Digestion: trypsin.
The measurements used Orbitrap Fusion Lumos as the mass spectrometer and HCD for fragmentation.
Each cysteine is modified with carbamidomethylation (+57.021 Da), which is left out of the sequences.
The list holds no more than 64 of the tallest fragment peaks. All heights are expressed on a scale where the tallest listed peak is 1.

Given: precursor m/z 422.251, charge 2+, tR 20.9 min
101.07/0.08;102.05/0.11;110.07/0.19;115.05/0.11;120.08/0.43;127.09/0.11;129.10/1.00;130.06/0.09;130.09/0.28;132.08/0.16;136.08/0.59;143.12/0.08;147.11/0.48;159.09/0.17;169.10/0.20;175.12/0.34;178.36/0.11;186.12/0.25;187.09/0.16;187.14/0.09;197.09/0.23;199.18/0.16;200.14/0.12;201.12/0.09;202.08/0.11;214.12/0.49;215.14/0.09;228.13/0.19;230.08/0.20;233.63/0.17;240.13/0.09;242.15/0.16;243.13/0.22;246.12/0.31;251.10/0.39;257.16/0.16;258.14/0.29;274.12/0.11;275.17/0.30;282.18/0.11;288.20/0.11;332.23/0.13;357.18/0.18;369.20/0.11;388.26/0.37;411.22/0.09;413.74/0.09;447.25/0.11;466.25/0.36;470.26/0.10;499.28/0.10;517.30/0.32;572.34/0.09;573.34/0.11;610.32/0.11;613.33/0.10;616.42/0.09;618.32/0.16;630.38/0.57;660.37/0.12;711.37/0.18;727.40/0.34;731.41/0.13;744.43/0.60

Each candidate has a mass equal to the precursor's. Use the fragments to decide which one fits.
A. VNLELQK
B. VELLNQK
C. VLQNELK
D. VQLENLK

Choice A (VNLELQK). Compare the matched b and y ions: 7 for A, 3 for B, 2 for C and 4 for D.

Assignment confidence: high, 99%
Annotated peaks: y1 = 147.11, y2 = 275.17, y3 = 388.26, y4 = 517.30, y5 = 630.38, y6 = 744.43, b2 = 214.12, y1-H2O = 129.10, y1-NH3 = 130.09, y2-H2O = 257.16, y2-NH3 = 258.14, y4-H2O = 499.28, y6-NH3 = 727.40, b2-NH3 = 197.09, a2 = 186.12, p-NH3^2+ = 413.74, internal NLE = 357.18, internal NLEL = 470.26, immonium Q = 101.07, immonium E = 102.05